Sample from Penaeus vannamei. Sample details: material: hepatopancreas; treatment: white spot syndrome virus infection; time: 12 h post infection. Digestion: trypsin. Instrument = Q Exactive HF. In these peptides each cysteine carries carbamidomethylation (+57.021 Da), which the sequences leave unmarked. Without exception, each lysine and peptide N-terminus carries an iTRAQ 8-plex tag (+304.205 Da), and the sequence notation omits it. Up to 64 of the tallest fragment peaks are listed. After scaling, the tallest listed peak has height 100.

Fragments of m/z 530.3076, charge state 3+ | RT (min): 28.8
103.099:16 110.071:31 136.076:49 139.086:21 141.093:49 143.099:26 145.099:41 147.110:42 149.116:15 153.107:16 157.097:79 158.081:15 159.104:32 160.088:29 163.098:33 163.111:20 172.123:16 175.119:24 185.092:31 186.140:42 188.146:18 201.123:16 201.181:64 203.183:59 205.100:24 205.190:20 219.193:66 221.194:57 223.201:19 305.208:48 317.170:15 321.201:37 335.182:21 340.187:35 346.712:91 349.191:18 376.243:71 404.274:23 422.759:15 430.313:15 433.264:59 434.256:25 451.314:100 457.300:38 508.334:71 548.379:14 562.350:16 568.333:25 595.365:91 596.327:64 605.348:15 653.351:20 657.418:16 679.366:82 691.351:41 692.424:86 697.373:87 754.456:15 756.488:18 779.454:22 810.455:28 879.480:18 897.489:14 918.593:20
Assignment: AGYTLSPSGK
Conf.: very high, 99%
Runners-up: none
Elemental formula: C57[13C]14H117N17[15N]2O21
Theoretical neutral mass: 1587.9082 Da
Mass error: -4.5 ppm
Explained intensity: 48%
Backbone bonds with an ion: 9 of 9
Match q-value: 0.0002
Precursor neutral mass: 1587.901 Da
Stretches of unproven order: none
Assigned peaks: 136.08 (imm Y) | 157.10 (internal-SP-CO) | 185.09 (internal-SP) | 305.21 (intact tag) | 346.71 (y4^2) | 376.24 (b1) | 433.26 (b2) | 451.31 (y1) | 508.33 (y2) | 568.33 (a3) | 595.37 (y3) | 596.33 (b3) | 679.37 (b4-H2O) | 692.42 (y4) | 697.37 (b4) | 779.45 (y5) | 810.46 (b5) | 879.48 (b6-H2O) | 897.49 (b6)